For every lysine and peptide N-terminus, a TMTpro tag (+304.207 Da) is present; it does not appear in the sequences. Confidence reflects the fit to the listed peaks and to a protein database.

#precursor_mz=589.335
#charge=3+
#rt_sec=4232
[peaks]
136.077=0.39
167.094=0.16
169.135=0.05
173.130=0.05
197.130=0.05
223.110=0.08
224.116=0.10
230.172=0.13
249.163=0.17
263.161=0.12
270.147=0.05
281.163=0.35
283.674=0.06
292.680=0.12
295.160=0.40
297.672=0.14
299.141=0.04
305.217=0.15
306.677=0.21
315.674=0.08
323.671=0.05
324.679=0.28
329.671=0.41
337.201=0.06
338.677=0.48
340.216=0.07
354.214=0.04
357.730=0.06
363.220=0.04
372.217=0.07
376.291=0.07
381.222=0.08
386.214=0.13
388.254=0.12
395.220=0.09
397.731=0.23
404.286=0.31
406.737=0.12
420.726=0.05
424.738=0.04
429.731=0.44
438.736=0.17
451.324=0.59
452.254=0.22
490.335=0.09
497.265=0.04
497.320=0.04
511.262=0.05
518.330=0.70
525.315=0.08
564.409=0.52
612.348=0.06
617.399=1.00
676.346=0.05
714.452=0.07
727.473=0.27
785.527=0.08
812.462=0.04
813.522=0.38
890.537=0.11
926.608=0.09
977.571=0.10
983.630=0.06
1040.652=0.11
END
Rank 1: M(ox)HSLSYYLK (99%)
Mods: oxidation on M1 | Elemental formula: C69[13C]14H130N14[15N]4O21S | Calculated mass: 1764.9730 Da | Bond coverage: 8 of 8 | Source protein: SPARC-like protein 1 (Sparcl1, P70663) | Organism: Mus musculus | Order not shown by the fragments: none
Labelled peaks: 451.324 [y1] | 564.409 [y2] | 338.677 [b3++] | 429.731 [b5-H2O++] | 329.671 [b3-H2O++] | 295.160 [b2++] | 136.077 [immonium Y] | 727.473 [y3] | 452.254 [b1] | 438.736 [b5++] | 305.217 [tag ion] | 386.214 [b4-H2O++] | 890.537 [y4] | 977.571 [y5] | 395.220 [b4++] | 525.315 [b2-CH4SO] | 612.348 [b3-CH4SO] | 511.262 [b6-H2O++] | 676.346 [b3] | 812.462 [b5-CH4SO]

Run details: The sample comes from Mus musculus. Sample details: run type: fraction series; material: neocortex; fraction: basic pH fraction 20. Digest: trypsin. Setup: Orbitrap Exploris 480, HCD.